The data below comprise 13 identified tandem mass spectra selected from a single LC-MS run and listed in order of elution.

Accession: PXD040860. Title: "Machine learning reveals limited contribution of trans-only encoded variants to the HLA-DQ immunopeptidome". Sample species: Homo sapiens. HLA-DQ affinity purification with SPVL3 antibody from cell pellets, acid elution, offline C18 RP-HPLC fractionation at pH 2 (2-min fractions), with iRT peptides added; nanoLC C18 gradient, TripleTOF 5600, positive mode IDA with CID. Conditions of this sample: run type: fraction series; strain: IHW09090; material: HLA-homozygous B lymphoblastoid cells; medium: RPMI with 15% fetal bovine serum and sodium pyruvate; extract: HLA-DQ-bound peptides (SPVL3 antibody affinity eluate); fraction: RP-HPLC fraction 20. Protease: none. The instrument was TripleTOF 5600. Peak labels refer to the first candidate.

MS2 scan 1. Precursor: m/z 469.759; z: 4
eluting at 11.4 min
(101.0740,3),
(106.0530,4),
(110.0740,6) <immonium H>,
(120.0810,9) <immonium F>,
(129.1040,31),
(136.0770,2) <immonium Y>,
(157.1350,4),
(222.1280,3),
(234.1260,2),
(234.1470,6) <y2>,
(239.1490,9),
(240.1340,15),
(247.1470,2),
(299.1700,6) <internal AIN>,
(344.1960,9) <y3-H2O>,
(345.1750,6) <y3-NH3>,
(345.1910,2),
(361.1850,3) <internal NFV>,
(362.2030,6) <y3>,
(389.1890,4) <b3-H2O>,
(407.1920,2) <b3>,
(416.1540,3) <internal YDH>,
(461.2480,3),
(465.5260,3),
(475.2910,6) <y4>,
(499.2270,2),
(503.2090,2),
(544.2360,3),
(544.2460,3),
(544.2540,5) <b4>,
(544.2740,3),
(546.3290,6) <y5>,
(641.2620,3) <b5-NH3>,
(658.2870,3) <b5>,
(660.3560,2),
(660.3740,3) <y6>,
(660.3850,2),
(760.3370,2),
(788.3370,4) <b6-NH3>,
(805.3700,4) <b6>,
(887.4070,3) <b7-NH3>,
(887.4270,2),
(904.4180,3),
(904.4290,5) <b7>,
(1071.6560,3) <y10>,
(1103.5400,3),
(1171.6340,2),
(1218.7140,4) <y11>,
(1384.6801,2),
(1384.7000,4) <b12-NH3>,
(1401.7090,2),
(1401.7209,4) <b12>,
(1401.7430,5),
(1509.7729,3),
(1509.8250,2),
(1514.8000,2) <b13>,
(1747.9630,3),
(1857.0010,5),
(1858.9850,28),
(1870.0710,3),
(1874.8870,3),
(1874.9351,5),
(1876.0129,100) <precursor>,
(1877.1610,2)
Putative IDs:
- KYDHNFVKAINAIQKS, secure, 99%

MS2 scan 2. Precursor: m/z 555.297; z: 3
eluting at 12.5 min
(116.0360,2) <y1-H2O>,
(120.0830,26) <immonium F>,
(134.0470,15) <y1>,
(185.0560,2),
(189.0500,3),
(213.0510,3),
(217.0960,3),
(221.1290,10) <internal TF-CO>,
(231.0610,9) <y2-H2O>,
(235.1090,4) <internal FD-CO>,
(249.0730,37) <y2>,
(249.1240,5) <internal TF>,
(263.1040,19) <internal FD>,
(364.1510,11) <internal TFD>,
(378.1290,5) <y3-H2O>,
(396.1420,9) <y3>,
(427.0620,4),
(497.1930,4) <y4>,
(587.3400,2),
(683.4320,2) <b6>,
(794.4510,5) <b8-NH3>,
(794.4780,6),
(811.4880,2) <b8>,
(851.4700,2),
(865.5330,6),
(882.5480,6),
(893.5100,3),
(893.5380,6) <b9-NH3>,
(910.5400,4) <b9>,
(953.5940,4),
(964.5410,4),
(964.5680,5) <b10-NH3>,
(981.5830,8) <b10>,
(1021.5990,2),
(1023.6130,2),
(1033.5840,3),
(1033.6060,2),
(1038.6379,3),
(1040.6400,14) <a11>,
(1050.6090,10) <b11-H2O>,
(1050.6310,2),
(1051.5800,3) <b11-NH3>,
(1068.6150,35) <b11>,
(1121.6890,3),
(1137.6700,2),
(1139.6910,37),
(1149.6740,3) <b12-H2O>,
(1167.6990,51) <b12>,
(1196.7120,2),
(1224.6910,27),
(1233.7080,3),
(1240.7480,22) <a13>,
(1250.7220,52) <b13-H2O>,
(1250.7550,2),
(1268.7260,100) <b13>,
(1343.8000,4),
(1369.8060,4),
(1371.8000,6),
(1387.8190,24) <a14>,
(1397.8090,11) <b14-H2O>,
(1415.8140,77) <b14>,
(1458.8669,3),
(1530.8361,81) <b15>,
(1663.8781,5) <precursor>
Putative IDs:
- IASRVRGAVASVTFDD, secure, 99%

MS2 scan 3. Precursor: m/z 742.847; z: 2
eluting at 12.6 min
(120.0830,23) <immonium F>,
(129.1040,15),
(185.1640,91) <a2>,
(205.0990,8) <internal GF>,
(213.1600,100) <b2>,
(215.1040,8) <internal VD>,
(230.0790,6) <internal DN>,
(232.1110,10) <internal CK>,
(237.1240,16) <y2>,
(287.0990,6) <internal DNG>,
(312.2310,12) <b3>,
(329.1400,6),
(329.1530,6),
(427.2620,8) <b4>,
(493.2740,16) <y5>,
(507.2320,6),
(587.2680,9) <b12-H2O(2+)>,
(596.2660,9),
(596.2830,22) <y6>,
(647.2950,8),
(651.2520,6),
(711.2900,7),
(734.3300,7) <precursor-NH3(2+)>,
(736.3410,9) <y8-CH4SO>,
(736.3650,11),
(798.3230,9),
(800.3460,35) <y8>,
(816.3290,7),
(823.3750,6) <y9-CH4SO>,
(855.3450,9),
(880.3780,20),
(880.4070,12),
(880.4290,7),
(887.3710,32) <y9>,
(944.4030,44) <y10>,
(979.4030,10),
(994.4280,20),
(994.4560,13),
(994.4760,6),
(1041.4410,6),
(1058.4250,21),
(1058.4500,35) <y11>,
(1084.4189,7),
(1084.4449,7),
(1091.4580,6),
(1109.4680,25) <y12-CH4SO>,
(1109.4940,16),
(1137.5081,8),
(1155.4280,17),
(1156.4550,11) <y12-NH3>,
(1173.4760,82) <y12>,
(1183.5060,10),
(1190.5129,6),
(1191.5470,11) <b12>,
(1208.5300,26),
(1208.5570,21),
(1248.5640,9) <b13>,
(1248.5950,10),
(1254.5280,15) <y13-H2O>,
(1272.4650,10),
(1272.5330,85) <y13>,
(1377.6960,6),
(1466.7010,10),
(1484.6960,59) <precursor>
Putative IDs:
- LVVDNGSGM(+15.99)CKAGFA, secure, 99%

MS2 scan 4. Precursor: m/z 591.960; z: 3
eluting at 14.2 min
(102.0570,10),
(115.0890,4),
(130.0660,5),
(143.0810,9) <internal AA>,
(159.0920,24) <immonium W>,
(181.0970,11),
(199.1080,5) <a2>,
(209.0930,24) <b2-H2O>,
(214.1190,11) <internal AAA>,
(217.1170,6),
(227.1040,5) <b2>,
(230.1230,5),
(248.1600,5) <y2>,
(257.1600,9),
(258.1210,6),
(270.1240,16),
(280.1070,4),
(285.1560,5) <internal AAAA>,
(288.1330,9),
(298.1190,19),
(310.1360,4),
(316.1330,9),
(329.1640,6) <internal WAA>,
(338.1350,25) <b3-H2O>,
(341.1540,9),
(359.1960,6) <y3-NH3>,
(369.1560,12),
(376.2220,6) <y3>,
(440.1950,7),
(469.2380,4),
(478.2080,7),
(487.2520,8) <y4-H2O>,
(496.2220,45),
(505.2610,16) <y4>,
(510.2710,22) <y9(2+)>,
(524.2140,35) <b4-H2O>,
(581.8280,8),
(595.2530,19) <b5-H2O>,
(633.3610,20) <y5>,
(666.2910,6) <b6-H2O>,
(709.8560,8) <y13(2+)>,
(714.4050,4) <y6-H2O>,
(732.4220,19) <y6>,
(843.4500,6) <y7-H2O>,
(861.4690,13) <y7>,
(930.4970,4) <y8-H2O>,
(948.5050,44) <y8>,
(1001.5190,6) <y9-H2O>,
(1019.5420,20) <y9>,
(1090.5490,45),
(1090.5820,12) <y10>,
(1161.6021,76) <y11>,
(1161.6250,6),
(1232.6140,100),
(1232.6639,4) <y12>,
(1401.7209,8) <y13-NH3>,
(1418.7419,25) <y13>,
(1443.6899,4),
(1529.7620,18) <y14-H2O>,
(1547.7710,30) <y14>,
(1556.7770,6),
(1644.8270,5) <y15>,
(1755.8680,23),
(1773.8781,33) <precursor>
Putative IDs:
- EPEWAAAASEVKEQTK, secure, 99%

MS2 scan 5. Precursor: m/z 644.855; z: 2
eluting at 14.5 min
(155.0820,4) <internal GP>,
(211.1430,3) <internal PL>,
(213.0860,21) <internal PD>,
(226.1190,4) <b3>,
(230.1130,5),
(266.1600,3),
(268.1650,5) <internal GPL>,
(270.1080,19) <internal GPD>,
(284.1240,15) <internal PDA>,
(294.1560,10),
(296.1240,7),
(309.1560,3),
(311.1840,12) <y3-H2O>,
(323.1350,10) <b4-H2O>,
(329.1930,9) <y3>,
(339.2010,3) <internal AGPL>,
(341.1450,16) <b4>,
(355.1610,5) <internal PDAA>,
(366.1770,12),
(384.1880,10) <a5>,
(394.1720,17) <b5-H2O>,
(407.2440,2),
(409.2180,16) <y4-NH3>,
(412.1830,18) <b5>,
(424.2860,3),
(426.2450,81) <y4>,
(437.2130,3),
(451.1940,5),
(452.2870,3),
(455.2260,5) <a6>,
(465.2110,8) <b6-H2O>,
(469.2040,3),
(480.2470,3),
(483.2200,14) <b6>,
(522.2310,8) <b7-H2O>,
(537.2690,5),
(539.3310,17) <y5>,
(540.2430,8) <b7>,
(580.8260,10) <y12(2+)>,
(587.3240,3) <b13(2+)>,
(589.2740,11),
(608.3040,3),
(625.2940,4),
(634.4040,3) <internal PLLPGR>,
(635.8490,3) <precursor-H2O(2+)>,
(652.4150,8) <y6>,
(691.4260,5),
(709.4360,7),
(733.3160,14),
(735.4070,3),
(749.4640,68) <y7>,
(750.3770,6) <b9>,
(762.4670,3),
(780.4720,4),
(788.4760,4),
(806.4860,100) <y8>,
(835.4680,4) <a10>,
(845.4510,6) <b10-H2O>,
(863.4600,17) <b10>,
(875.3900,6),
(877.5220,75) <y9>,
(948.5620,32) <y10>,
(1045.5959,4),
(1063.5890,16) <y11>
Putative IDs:
- AGPDAAGPLLPGRP, secure, 99%

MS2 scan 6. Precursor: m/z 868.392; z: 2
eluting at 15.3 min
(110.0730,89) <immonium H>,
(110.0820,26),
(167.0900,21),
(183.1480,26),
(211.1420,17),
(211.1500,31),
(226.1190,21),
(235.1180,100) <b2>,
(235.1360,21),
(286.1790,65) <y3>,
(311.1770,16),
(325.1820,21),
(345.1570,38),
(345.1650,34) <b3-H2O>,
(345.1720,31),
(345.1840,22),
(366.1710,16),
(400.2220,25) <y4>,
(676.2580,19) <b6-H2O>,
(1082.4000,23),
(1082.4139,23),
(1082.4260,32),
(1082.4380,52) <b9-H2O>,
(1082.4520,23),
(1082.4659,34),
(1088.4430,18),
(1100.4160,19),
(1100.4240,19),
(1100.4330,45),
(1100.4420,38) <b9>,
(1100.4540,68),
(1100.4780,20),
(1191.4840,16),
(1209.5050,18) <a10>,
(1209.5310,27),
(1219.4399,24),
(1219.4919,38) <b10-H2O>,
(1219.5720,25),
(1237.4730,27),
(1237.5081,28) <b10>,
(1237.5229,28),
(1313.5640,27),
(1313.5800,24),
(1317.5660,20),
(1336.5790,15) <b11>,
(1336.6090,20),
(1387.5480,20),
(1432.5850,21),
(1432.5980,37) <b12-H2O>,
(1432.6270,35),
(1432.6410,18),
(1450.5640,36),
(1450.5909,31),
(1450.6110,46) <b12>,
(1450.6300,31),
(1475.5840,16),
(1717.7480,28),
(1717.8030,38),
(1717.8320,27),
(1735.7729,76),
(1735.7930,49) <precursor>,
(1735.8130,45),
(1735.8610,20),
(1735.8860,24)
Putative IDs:
- HPQSEDYWGHVNPIG, probable, 90%

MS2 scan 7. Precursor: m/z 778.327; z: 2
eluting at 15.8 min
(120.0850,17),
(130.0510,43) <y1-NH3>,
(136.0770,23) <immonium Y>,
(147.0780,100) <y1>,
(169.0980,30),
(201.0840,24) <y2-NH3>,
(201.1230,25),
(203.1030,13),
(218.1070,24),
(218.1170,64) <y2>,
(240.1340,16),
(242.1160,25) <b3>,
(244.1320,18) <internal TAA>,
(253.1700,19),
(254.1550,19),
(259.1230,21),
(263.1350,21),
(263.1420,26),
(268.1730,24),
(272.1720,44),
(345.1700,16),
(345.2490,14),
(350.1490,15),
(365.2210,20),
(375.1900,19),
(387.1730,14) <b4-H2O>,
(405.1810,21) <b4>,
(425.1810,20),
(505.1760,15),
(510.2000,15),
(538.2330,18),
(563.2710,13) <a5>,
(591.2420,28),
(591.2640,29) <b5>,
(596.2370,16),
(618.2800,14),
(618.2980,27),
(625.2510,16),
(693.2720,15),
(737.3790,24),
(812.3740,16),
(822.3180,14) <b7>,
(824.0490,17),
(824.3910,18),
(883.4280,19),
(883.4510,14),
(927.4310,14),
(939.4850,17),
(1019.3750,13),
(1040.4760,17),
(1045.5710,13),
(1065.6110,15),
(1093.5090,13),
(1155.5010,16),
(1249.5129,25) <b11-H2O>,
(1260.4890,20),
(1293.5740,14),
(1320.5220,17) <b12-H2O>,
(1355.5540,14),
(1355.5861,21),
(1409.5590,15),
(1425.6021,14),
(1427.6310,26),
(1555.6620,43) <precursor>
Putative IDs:
- GPSYWCQNTETAAQ, probable, 90%

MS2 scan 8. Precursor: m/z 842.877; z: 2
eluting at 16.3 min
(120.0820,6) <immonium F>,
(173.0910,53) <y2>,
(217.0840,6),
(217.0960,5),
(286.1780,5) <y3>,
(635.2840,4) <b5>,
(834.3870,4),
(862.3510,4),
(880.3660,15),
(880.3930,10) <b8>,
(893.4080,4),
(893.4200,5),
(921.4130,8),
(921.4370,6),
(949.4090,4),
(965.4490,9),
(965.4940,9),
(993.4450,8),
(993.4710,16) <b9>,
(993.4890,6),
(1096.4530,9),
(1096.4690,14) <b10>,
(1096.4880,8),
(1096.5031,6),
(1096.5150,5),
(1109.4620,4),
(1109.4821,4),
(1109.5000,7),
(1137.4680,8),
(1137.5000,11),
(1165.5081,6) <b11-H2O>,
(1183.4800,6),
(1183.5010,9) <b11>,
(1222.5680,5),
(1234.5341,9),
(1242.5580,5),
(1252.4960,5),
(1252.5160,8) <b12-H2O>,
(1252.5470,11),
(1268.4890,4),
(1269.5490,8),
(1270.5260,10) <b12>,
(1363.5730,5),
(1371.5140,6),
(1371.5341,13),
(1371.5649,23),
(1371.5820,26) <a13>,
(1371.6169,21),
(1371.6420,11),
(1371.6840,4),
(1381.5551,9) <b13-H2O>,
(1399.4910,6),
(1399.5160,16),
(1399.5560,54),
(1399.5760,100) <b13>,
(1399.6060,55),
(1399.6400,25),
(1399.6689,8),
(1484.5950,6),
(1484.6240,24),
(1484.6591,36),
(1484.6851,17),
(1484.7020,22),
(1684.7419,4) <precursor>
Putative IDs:
- FDTDRSGTICSSELPG, secure, 99%

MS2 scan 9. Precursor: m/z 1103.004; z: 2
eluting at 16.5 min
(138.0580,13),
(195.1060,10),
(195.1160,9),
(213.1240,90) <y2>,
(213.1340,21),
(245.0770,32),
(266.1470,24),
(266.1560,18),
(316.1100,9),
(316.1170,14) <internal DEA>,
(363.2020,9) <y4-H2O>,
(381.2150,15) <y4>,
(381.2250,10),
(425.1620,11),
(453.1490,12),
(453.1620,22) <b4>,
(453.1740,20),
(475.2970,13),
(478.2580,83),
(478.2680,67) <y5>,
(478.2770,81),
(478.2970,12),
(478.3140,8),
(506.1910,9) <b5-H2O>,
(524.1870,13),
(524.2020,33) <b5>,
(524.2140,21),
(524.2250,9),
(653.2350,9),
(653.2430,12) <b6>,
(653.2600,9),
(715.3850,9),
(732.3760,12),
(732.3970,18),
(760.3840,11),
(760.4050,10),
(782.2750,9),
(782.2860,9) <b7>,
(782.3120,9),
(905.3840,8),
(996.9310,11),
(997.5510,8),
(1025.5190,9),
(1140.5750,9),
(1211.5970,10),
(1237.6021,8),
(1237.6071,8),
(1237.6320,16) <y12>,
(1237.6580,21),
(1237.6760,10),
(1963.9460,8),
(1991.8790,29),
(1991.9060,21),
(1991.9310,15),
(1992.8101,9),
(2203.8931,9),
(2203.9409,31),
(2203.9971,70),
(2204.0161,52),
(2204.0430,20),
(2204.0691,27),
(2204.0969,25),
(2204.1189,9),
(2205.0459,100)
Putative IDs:
- (-17.03)-QPDEAEEWPGRPQSHPPAPP, probable, 90%

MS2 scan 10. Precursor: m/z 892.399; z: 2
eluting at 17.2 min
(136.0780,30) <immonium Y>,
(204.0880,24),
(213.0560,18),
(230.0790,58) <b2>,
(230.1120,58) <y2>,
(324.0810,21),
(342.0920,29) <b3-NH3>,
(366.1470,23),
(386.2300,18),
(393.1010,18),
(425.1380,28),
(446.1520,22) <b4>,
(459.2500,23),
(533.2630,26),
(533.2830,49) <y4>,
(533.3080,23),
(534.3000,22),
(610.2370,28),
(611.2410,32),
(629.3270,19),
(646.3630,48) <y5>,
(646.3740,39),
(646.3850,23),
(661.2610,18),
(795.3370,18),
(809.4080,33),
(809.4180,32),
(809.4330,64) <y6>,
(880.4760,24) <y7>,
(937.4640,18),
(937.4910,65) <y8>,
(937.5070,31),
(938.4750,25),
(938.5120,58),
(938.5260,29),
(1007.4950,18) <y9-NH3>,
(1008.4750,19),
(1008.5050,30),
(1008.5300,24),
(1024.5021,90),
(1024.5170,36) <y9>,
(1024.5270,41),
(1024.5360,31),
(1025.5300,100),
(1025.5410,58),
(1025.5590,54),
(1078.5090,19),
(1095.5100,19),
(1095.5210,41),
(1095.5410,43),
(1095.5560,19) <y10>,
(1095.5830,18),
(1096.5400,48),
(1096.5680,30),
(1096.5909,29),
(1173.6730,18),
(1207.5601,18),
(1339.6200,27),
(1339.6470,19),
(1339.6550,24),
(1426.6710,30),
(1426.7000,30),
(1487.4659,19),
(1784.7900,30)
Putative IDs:
- DNESDQASGAYIFRPN, secure, 99%

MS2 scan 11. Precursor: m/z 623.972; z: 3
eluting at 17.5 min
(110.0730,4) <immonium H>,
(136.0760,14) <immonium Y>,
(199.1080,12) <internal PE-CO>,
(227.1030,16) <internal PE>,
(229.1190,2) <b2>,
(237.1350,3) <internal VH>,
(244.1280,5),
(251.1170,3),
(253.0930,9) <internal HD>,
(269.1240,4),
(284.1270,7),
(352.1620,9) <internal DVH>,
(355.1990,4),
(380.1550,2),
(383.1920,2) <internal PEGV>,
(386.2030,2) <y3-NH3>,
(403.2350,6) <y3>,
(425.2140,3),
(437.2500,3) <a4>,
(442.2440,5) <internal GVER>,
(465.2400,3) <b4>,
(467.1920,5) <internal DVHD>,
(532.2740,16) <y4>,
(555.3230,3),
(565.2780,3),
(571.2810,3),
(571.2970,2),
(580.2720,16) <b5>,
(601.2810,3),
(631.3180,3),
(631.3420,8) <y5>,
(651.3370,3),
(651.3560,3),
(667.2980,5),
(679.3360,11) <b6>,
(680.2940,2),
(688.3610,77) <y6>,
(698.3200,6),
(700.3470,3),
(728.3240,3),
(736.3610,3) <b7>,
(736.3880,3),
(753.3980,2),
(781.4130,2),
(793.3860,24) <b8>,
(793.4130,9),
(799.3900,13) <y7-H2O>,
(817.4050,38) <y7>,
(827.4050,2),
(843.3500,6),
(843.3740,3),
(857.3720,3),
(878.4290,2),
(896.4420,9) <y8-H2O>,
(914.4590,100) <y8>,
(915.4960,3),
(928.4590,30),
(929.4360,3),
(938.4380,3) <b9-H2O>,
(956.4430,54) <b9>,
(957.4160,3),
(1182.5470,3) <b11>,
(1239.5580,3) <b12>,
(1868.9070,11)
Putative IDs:
- IDVHDVGGYPEGVERID, secure, 99%

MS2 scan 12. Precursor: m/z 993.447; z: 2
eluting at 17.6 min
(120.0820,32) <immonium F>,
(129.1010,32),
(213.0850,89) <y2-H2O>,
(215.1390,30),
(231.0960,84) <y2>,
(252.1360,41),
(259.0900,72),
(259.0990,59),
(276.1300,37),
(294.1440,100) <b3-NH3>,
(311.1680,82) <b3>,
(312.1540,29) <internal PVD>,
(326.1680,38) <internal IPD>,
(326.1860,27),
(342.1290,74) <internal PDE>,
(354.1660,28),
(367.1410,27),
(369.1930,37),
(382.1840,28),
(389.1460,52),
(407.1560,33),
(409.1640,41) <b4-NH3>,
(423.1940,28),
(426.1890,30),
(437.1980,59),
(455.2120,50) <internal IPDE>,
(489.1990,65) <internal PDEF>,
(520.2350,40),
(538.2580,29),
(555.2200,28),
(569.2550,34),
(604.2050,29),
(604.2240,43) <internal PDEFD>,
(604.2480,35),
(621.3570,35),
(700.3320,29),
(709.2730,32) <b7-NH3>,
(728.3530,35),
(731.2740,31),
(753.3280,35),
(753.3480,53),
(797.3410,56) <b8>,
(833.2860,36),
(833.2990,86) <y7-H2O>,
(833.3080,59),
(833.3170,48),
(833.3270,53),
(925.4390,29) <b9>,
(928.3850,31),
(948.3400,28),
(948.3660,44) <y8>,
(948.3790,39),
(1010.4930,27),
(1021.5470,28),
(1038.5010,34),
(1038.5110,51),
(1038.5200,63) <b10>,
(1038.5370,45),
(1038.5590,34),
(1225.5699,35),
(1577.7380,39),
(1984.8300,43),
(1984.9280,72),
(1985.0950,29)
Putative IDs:
- NPVDENGAKIPDEFDNDP, probable, 90%

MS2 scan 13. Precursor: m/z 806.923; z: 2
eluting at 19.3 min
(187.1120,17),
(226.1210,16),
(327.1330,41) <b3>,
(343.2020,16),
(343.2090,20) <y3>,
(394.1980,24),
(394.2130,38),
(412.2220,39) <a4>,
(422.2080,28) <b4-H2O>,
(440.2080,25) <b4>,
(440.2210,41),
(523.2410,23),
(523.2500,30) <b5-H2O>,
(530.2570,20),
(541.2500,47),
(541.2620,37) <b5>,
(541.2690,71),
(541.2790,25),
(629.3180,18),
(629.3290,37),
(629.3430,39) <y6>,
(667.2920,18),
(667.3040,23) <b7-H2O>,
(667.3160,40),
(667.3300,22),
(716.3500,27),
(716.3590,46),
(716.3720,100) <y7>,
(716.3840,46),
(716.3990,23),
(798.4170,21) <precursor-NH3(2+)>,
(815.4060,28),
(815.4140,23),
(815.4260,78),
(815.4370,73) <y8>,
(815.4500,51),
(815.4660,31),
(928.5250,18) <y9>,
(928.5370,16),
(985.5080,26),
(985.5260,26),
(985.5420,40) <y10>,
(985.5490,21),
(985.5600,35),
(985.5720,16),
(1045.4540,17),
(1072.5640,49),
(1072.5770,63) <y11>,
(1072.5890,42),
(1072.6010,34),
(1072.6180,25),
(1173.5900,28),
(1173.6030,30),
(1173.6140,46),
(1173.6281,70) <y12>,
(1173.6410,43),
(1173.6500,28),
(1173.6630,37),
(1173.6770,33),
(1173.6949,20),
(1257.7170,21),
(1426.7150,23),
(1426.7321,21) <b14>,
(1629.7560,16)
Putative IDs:
- (-17.03)-QNTITSGIVSSAQRPA, secure, 99%